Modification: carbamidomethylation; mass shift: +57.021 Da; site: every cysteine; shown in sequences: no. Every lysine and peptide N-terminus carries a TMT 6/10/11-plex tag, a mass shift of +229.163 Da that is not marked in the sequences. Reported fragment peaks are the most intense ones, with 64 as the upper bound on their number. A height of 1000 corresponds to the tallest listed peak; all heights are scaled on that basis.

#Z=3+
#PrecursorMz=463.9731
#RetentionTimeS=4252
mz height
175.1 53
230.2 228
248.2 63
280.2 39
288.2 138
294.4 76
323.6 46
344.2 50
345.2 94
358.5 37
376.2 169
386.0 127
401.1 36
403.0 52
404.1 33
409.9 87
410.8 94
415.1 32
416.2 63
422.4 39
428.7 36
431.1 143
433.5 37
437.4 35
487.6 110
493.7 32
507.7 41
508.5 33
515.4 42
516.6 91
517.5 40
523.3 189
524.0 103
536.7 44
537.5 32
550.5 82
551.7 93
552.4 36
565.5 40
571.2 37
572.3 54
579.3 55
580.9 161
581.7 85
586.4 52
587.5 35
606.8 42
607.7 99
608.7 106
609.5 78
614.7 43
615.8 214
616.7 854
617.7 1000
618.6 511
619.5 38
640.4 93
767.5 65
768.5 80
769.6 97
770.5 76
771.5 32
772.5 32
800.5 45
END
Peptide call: DAAVAKK (0.90)
Monoisotopic mass: 1388.8960 Da | Explained intensity: 8% | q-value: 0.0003 | Source protein: Calsequestrin-1 (Casq1, O09165) | Protein positions: 114-120 | Protein's organism: Mus musculus | Order taken from the database: A3-V4, A5-K6
Ions assigned:
b1	345.2
y1	376.2
b2	416.2
y6^2	523.3
b4	586.4

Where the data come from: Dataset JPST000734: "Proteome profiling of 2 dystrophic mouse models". Derived from Mus musculus. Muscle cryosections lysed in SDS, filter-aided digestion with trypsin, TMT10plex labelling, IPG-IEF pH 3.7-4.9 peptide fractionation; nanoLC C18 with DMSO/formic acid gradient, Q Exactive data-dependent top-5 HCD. The sample: strain: C57BL/6 background; material: tibialis anterior muscle; health: mixed: healthy and Duchenne muscular dystrophy models; time: 80 weeks of age; multiplexed genotypes: wild type, mdx, mdx52 (3 mice each). Digestion was done with trypsin. MS2 spectra: CID, acquired on Q Exactive. The fragment scans are low resolution (about ±0.5 m/z).